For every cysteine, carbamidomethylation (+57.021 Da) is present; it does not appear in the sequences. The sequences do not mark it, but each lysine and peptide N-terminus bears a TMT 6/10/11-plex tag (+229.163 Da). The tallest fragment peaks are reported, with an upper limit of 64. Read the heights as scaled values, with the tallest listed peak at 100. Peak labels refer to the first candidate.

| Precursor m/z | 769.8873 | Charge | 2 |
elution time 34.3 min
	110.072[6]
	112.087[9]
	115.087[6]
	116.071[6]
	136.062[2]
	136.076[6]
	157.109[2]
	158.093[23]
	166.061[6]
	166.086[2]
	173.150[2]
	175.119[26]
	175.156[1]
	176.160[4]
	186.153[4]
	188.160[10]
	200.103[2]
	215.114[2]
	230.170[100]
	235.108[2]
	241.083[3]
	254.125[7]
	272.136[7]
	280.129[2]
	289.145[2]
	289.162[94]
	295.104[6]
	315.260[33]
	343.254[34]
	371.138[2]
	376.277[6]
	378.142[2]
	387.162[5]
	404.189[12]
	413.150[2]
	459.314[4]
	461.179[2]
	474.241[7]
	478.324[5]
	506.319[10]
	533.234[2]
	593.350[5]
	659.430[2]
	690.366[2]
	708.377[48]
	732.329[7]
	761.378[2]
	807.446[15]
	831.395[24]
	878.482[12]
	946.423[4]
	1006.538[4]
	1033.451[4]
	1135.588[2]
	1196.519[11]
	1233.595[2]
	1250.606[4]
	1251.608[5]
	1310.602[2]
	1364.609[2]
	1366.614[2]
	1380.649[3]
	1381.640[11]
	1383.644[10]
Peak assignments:
175.119	y1+ +R
289.162	y3+ +GG
404.189	y4+ +D
533.234	y5+ +E
732.329	y7+ +AQ
831.395	y8+ +V
946.423	y9+ +D
1033.451	y10+ +S
1196.519	y11+ +Y
343.254	b1+ +I
506.319	b2+ +Y
593.350	b3+ +S
708.377	b4+ +D
807.446	b5+ +V
878.482	b6+ +A
1006.538	b7+ +Q
1135.588	b8+ +E
1250.606	b9+ +D
157.109	y1-H2O+
158.093	y1-NH3+
215.114	y2-NH3+
272.136	y3-NH3+
387.162	y4-NH3+
690.366	b4-H2O+
1233.595	b9-NH3+
315.260	a1+
478.324	a2+
761.378	precursor-NH3++
200.103	internal-AQ
112.087	immonium R-NH3
136.076	immonium Y
230.170	tag ion
1251.608	b9+ M+1
Peptide candidates:
1. IYSDVAQEDGGR | 99%
PTMs: only the fixed ones | Backbone bonds with an ion: 10 of 11 | Neutral mass: 1537.760 Da

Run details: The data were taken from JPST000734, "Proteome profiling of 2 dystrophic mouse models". Sample species: Mus musculus. For digestion, trypsin was used. Fragmentation by HCD; spectra measured on Q Exactive.